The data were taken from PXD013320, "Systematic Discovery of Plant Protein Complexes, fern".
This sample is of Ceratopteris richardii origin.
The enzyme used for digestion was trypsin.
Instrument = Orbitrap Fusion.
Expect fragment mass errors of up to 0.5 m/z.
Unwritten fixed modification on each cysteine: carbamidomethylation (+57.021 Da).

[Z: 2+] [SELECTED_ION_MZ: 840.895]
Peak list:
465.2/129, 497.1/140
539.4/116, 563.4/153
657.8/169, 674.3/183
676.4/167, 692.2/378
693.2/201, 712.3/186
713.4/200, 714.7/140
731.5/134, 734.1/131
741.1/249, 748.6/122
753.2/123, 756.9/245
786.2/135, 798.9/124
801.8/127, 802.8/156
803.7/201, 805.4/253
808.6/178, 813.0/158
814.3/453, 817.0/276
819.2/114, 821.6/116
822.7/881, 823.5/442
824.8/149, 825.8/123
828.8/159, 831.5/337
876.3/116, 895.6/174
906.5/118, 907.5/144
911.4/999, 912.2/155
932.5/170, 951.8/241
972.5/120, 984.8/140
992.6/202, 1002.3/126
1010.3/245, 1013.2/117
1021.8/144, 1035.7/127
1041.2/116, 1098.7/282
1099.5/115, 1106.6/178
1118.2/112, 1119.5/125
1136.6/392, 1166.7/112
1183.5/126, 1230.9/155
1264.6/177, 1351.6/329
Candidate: SIESQTETIEEADTK
Reliability: 99%
Other contenders: -
PTMs: none
Molecular formula: C68H113N17O32
Bond coverage: 8 of 14
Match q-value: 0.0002
From protein: Beta-glucosidase-like SFR2, chloroplastic (KP509_33G055200, A0A8T2QR11)
Position in protein: 761-775
Protein's organism: Ceratopteris richardii
Order not fixed by the main ion series: S1-I2, T6-E7, E11-K15
Peaks accounted for: 563.4 [y5]; 676.4 [y12++]; 692.2 [y6]; 693.2 [y6 isotope]; 741.1 [y13++]; 805.4 [y7]; 831.5 [precursor-H2O++]; 876.3 [b8]; 906.5 [y8]; 972.5 [b9-NH3]; 1119.5 [y10-NH3]; 1136.6 [y10]; 1264.6 [y11]; 1351.6 [y12]